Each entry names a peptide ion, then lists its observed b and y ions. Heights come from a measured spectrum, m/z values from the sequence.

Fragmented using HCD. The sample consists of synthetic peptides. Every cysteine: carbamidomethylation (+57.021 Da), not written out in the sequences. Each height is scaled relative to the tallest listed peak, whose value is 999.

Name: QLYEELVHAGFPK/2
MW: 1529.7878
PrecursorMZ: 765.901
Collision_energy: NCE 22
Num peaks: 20
147.113 60 y(1)+
242.150 539 b(2)+
244.166 699 y(2)+
391.234 60 y(3)+
405.213 250 b(3)+
448.255 190 y(4)+
519.293 200 y(5)+
645.330 549 y(11)++
656.352 579 y(6)+
663.298 190 b(5)+
701.872 230 y(12)++
755.420 270 y(7)+
776.383 80 b(6)+
868.504 260 y(8)+
875.451 200 b(7)+
997.547 440 y(9)+
1083.547 100 b(9)+
1126.589 400 y(10)+
1287.637 460 b(11)+
1289.652 999 y(11)+

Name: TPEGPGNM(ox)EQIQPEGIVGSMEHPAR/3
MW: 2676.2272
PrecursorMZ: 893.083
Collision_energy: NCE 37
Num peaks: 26
175.119 310 y(1)+
199.108 330 b(2)+
246.156 40 y(2)+
328.150 130 b(3)+
343.209 440 y(3)+
385.172 80 b(4)+
442.706 50 y(8)++
480.268 549 y(4)+
492.240 60 y(9)++
609.310 150 y(5)+
653.289 180 b(7)+
690.340 50 y(13)++
740.351 130 y(6)+
800.324 190 b(8)+
827.383 170 y(7)+
884.404 999 y(8)+
929.367 220 b(9)+
983.473 889 y(9)+
1057.426 240 b(10)+
1096.557 90 y(10)+
1153.578 420 y(11)+
1170.510 90 b(11)+
1282.621 130 y(12)+
1298.568 100 b(12)+
1379.674 959 y(13)+
1507.732 40 y(14)+

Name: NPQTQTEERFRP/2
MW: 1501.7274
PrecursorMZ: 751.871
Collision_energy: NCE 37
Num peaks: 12
116.071 170 y(1)+
212.103 220 b(2)+
272.172 130 y(2)+
340.162 300 b(3)+
419.240 200 y(3)+
441.209 70 b(4)+
575.341 130 y(4)+
646.323 220 y(10)++
694.339 240 b(11)++
694.849 999 y(11)++
704.384 140 y(5)+
1163.580 160 y(9)+

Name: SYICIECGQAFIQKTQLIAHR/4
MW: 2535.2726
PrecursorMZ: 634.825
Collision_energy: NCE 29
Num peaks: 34
175.119 273 y(1)+
248.653 42 y(4)++
251.103 873 b(2)+
312.178 116 y(2)+
364.187 263 b(3)+
383.215 389 y(3)+
403.247 42 y(10)+++
452.270 126 y(11)+++
475.949 53 y(12)+++
483.796 200 y(8)++
496.299 179 y(4)+
524.217 242 b(4)+
547.825 431 y(9)++
590.986 53 y(15)+++
604.367 704 y(10)++
609.383 200 y(5)+
634.000 53 y(16)+++
637.301 126 b(5)+
671.695 63 y(17)+++
677.901 999 y(11)++
713.420 978 y(12)++
725.038 358 y(18)+++
737.442 116 y(6)+
762.733 84 y(19)+++
777.449 95 y(13)++
805.960 463 y(14)++
885.975 515 y(15)++
950.497 662 y(16)++
966.584 179 y(8)+
1007.039 294 y(17)++
1087.054 63 y(18)++
1094.643 126 y(9)+
1182.492 53 b(10)+
1207.727 42 y(10)+

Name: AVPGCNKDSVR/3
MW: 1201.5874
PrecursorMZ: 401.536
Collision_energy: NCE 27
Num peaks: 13
171.113 110 b(2)+
175.119 40 y(1)+
274.187 10 y(2)+
359.696 10 y(6)++
361.219 100 y(3)+
439.711 70 y(7)++
468.222 250 y(8)++
476.246 90 y(4)+
516.748 999 y(9)++
604.341 30 y(5)+
718.384 50 y(6)+
878.415 30 y(7)+
935.436 70 y(8)+

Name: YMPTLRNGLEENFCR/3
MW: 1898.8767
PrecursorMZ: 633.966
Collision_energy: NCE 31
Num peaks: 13
175.119 30 y(1)+
295.111 40 b(2)+
335.150 20 y(2)+
482.218 20 y(3)+
596.261 60 y(4)+
647.802 10 y(10)++
704.344 60 y(11)++
725.304 50 y(5)+
754.867 130 y(12)++
803.394 999 y(13)++
854.346 40 y(6)+
868.914 20 y(14)++
1138.495 10 y(9)+

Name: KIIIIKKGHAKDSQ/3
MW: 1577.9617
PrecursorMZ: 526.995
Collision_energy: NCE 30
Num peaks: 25
147.076 240 y(1)+
234.108 60 y(2)+
242.186 130 b(2)+
343.167 50 y(6)++
355.270 60 b(3)+
371.678 30 y(7)++
419.318 30 b(7)++
435.725 80 y(8)++
468.354 40 b(4)+
477.230 40 y(4)+
499.773 80 y(9)++
548.267 70 y(5)+
551.877 30 b(10)++
556.315 190 y(10)++
581.438 40 b(5)+
612.857 330 y(11)++
669.399 999 y(12)++
673.438 20 b(12)++
685.326 60 y(6)+
716.954 80 b(13)++
725.941 529 y(13)++
742.348 110 y(7)+
870.443 70 y(8)+
998.538 50 y(9)+
1111.622 30 y(10)+

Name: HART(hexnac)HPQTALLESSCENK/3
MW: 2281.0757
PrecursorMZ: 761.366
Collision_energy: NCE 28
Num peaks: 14
261.156 460 y(2)+
602.297 170 b(9)++
658.839 450 b(10)++
715.381 140 b(11)++
724.293 410 y(6)+
738.854 919 y(13)++
779.902 160 b(12)++
806.390 559 b(5)+
807.383 150 y(14)++
853.336 659 y(7)+
966.420 749 y(8)+
1031.502 999 b(7)+
1079.504 400 y(9)+
1251.589 220 y(11)+

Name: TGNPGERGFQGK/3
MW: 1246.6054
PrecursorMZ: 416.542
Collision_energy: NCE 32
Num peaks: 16
147.113 80 y(1)+
159.076 170 b(2)+
204.134 150 y(2)+
273.119 40 b(3)+
332.193 20 y(3)+
411.217 20 y(7)++
439.728 90 y(8)++
488.254 999 y(9)++
536.283 30 y(5)+
545.275 100 y(10)++
551.257 10 b(11)++
573.786 160 y(11)++
692.384 20 y(6)+
821.426 20 y(7)+
878.448 90 y(8)+
975.501 80 y(9)+

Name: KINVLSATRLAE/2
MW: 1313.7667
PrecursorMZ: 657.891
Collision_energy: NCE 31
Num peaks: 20
148.060 20 y(1)+
219.098 20 y(2)+
242.186 130 b(2)+
356.229 80 b(3)+
455.298 150 b(4)+
488.283 30 y(4)+
492.303 70 b(9)++
548.846 80 b(10)++
568.382 130 b(5)+
584.364 140 b(11)++
589.330 80 y(5)+
655.414 30 b(6)+
660.367 170 y(6)+
726.451 20 b(7)+
747.400 769 y(7)+
827.499 10 b(8)+
860.484 889 y(8)+
959.552 270 y(9)+
1073.595 999 y(10)+
1186.679 320 y(11)+

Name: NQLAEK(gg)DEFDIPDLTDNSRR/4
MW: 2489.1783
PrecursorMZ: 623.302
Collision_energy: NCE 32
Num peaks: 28
175.119 40 y(1)+
243.109 290 b(2)+
266.651 60 y(4)++
326.165 10 y(8)+++
356.193 100 b(3)+
358.516 110 y(9)+++
374.688 10 y(6)++
427.230 30 b(4)+
431.230 250 y(7)++
488.744 70 y(8)++
532.295 50 y(4)+
537.270 999 y(9)++
593.812 390 y(10)++
645.645 80 y(15)+++
651.326 360 y(11)++
688.659 20 y(16)+++
712.338 110 y(17)+++
724.860 330 y(12)++
748.370 10 y(6)+
750.033 60 y(18)+++
789.381 180 y(13)++
846.895 320 y(14)++
861.454 20 y(7)+
967.964 100 y(15)++
1032.485 40 y(16)++
1042.480 10 b(8)+
1068.004 10 y(17)++
1073.533 20 y(9)+

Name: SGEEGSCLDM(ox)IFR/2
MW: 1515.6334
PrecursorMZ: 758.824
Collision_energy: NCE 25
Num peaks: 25
145.061 140 b(2)+
175.119 280 y(1)+
274.103 440 b(3)+
322.187 380 y(2)+
403.146 390 b(4)+
435.271 130 y(3)+
460.167 100 b(5)+
485.728 30 y(7)++
547.199 130 b(6)+
582.307 220 y(4)+
622.276 290 y(10)++
686.797 120 y(11)++
697.334 579 y(5)+
707.230 30 b(7)+
715.308 90 y(12)++
810.418 380 y(6)+
820.314 70 b(8)+
935.341 30 b(9)+
970.448 639 y(7)+
1057.480 430 y(8)+
1082.376 30 b(10)+
1114.502 999 y(9)+
1195.461 60 b(11)+
1243.545 290 y(10)+
1342.529 70 b(12)+